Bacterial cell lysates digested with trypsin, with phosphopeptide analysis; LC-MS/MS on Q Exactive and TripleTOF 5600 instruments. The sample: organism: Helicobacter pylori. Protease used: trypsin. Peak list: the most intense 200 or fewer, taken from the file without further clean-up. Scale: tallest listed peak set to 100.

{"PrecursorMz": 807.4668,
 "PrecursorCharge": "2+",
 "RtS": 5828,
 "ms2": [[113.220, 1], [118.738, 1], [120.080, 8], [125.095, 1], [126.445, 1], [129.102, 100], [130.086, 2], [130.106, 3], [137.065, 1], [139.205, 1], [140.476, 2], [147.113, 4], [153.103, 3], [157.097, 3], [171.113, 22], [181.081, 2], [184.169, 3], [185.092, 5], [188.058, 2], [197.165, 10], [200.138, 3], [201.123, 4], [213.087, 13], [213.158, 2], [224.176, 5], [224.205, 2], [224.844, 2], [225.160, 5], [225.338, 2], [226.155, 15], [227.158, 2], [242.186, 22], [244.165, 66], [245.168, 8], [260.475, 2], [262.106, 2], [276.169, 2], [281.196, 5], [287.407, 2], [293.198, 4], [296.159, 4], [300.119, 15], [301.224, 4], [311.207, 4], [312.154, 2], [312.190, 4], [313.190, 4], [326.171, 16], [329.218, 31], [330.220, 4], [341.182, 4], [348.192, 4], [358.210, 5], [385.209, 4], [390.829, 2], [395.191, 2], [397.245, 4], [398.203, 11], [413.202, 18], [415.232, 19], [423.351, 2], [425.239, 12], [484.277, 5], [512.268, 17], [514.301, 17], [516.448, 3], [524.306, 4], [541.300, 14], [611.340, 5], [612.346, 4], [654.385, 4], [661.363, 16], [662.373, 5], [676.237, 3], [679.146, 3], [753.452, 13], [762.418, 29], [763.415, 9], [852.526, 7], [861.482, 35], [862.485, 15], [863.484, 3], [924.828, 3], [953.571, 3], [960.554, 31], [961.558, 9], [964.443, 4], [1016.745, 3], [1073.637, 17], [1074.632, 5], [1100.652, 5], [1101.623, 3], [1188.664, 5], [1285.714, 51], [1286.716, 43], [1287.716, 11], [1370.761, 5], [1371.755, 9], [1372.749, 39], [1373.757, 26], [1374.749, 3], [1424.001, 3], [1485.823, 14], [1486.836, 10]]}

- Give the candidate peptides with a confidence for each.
  KLSPDLVVTFVGNPK
Probability correct: 99%

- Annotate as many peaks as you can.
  {"147.113": "y1", "244.165": "y2", "358.210": "y3", "415.232": "y4", "514.301": "y5", "661.363": "y6", "762.418": "y7", "861.482": "y8", "960.554": "y9", "1073.637": "y10", "1188.664": "y11", "1285.714": "y12", "1372.749": "y13", "1485.823": "y14", "242.186": "b2", "329.218": "b3", "541.300": "b5", "654.385": "b6", "753.452": "b7", "852.526": "b8", "953.571": "b9", "1100.652": "b10", "1370.761": "b13", "129.102": "y1-18", "130.086": "y1-17", "226.155": "y2-18", "341.182": "y3-17", "398.203": "y4-17", "224.176": "b2-18", "225.160": "b2-17", "311.207": "b3-18", "312.190": "b3-17", "301.224": "a3", "157.097": "internal VG", "185.092": "internal SP", "201.123": "internal LS", "213.087": "internal PD", "213.158": "internal LV", "300.119": "internal SPD", "326.171": "internal PDL", "348.192": "internal VTF", "413.202": "internal LSPD", "425.239": "internal PDLV", "524.306": "internal PDLVV", "120.080": "imm F", "130.106": "y1-18 isotope", "227.158": "y2-18 isotope", "245.168": "y2 isotope", "330.220": "b3 isotope", "763.415": "y7 isotope", "862.485": "y8 isotope", "863.484": "y8 2nd isotope", "961.558": "y9 isotope", "1074.632": "y10 isotope", "1286.716": "y12 isotope", "1287.716": "y12 2nd isotope", "1371.755": "b13 isotope", "1373.757": "y13 isotope", "1374.749": "y13 2nd isotope", "1486.836": "y14 isotope"}

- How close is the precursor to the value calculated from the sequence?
  Error in ppm: +0.1 (calculated m/z 807.4667).

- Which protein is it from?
  Iron(III) ABC transporter periplasmic iron-binding protein (CeuE) (BCM300_01601, A0A238GXA7, Helicobacter pylori), residues 115 to 129 (shared; other genes: 56).

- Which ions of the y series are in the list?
  y1, y2, y3, y4, y5, y6, y7, y8, y9, y10, y11, y12, y13 and y14.